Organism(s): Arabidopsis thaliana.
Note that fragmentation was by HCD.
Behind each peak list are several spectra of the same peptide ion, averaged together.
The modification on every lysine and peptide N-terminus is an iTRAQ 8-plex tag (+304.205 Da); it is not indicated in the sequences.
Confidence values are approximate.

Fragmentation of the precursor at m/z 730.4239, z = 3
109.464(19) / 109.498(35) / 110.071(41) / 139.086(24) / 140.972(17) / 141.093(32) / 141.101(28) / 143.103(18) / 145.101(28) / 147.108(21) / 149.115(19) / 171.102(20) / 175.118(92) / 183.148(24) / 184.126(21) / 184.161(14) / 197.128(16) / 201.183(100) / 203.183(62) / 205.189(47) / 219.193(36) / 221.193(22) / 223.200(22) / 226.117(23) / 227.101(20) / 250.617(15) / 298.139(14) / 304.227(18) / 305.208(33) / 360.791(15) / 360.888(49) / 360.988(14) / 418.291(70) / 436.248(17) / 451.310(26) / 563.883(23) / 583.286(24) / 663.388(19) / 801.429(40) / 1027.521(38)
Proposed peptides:
* LPTKNPEAPVMLDR (prob. 90%)
Modified residues: only the fixed ones | Chemical formula: C83[13C]14H165N25[15N]2O27S | Theoretical neutral mass: 2188.2499 Da | Bond coverage: 4 of 13 | Source protein: Flavone 3'-O-methyltransferase 1 (OMT1, Q9FK25) | Position in protein: 64-77 | Organism: Arabidopsis thaliana
Labelled peaks:
109.464(19) = ? / 109.498(35) = ? / 110.071(41) = ? / 139.086(24) = ? / 140.972(17) = ? / 141.093(32) = ? / 141.101(28) = ? / 143.103(18) = ? / 145.101(28) = ? / 147.108(21) = ? / 149.115(19) = ? / 171.102(20) = ? / 175.118(92) = y1 / 183.148(24) = ? / 184.126(21) = ? / 184.161(14) = ? / 197.128(16) = ? / 201.183(100) = ? / 203.183(62) = ? / 205.189(47) = ? / 219.193(36) = ? / 221.193(22) = ? / 223.200(22) = ? / 226.117(23) = ? / 227.101(20) = ? / 250.617(15) = ? / 298.139(14) = ? / 304.227(18) = ? / 305.208(33) = tag ion / 360.791(15) = ? / 360.888(49) = ? / 360.988(14) = ? / 418.291(70) = b1 / 436.248(17) = ? / 451.310(26) = ? / 563.883(23) = ? / 583.286(24) = ? / 663.388(19) = ? / 801.429(40) = y7 / 1027.521(38) = y9